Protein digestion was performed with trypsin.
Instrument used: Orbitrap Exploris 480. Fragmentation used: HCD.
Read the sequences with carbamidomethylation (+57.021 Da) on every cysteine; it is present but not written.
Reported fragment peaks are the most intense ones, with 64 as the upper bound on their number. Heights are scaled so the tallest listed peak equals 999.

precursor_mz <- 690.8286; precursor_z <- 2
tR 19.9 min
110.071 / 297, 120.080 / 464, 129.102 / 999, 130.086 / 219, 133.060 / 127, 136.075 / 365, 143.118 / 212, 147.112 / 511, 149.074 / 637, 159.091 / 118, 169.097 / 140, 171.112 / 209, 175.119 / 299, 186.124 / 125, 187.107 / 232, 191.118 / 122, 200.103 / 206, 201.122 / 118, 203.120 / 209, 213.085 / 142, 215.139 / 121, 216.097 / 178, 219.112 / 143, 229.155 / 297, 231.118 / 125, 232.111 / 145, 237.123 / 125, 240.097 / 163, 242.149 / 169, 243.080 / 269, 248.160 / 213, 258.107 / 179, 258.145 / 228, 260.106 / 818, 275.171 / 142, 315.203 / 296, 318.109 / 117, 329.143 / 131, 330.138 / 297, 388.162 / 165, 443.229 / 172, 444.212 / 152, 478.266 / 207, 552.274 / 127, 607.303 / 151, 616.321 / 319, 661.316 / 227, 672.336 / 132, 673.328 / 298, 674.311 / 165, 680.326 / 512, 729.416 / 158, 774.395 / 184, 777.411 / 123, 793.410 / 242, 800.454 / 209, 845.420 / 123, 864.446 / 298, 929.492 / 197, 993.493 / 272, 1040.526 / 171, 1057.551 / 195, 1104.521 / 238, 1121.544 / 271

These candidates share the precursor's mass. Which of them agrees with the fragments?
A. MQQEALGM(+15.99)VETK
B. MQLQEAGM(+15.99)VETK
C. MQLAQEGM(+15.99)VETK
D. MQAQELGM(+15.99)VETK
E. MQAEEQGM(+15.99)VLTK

Answer: A, MQQEALGM(+15.99)VETK. Matching the b and y ions to the spectrum gives 9 for A, 5 for B, 5 for C, 6 for D and 4 for E.

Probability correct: 99%
What each peak is: y1 at 147.112, y2 at 248.160, y6 at 680.326, y7 at 793.410, y8 at 864.446, y9 at 993.493, y10 at 1121.544, b2 at 260.106, b3 at 388.162, y1-H2O at 129.102, y1-NH3 at 130.086, y7-CH4SO at 729.416, y8-CH4SO at 800.454, y9-CH4SO at 929.492, y10-CH4SO at 1057.551, y10-NH3 at 1104.521, y10-H2O²⁺ at 552.274, b2-NH3 at 243.080, a2 at 232.111, internal ALG at 242.149, internal QEA at 329.143